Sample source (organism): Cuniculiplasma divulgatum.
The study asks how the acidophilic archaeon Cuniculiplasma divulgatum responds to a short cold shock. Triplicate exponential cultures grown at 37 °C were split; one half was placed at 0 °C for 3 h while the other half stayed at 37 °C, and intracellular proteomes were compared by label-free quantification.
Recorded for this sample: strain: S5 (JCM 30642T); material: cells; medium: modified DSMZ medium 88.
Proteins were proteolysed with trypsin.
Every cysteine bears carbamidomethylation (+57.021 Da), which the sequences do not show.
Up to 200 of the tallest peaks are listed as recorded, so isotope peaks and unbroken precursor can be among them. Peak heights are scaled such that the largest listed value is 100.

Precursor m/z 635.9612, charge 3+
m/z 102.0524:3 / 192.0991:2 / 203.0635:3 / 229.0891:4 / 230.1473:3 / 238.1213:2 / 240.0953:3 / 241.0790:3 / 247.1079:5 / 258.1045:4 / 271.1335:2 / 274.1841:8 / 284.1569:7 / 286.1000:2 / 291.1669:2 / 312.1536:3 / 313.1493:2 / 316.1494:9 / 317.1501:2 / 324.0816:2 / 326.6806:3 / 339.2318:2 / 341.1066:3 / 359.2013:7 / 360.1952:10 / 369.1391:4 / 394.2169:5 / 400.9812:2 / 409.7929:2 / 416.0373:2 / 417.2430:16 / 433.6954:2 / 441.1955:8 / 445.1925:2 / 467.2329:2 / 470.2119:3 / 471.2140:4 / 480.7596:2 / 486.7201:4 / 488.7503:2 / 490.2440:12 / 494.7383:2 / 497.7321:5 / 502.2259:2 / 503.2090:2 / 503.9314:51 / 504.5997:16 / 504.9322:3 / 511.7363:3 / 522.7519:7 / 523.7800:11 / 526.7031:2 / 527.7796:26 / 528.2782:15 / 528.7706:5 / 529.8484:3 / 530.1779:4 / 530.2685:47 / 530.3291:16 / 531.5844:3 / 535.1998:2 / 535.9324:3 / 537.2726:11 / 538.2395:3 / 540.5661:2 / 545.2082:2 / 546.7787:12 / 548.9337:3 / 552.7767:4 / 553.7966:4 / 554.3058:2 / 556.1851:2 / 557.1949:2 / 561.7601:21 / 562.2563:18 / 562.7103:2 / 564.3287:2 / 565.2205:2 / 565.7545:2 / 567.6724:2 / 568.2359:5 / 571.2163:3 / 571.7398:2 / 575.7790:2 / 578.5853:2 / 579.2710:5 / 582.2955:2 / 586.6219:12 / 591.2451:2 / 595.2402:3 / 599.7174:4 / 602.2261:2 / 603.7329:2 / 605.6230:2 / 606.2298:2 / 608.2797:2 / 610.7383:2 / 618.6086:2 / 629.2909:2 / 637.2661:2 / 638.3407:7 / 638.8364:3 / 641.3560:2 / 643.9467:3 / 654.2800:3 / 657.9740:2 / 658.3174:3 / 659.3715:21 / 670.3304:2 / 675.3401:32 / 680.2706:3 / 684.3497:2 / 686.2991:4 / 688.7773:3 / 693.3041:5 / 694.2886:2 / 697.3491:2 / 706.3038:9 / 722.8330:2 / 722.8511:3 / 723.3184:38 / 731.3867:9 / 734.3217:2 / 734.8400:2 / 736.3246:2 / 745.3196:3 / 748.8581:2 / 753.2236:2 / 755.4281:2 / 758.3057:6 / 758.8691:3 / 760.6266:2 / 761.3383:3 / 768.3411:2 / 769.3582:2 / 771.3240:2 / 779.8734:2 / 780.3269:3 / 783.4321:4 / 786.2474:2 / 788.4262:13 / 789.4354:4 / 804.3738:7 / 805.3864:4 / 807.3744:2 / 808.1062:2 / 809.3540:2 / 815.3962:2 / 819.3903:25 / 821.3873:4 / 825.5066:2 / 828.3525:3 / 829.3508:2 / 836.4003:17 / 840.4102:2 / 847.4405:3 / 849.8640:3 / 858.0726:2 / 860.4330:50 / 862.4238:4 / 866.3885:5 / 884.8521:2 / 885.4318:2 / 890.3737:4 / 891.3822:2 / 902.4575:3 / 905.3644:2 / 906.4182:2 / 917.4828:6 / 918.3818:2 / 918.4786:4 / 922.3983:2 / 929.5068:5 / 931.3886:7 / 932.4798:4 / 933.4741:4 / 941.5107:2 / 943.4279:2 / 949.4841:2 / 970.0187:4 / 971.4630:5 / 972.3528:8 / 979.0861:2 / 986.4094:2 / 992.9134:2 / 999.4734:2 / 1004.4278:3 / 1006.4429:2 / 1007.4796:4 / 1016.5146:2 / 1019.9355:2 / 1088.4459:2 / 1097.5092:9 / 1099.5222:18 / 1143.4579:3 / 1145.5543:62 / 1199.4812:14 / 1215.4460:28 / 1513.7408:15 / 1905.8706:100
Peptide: TKAEEDSENNEELIER
Match probability: 0.99
Modifications: none | Intensity explained: 23% | Bond coverage: 9 of 15 | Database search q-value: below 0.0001 | Source protein: Type III restriction-modification system subunit M (CSP5_1792, A0A1N5WEL5) | Position in protein: 654-669 | Organism: Cuniculiplasma divulgatum | Precursor neutral mass: 1904.862 Da
Matched peaks:
ion	m/z
b2	230.1473
b5-H2O²⁺	271.1335
b3-NH3	284.1569
y3	417.2430
y4	530.3291
y10-NH3²⁺	608.2797
y5-H2O	641.3560
y5	659.3715
b12-NH3²⁺	680.2706
b12²⁺	688.7773
b13-H2O²⁺	736.3246
b13²⁺	745.3196
b7	761.3383
y6	788.4262
y6 iso1	789.4354
b15²⁺	866.3885
y7-NH3	885.4318
b8	890.3737
b8 iso1	891.3822
y7	902.4575
b9-H2O	986.4094
y8-NH3	999.4734
b9	1004.4278
y8	1016.5146
y9	1145.5543
prec	1905.8706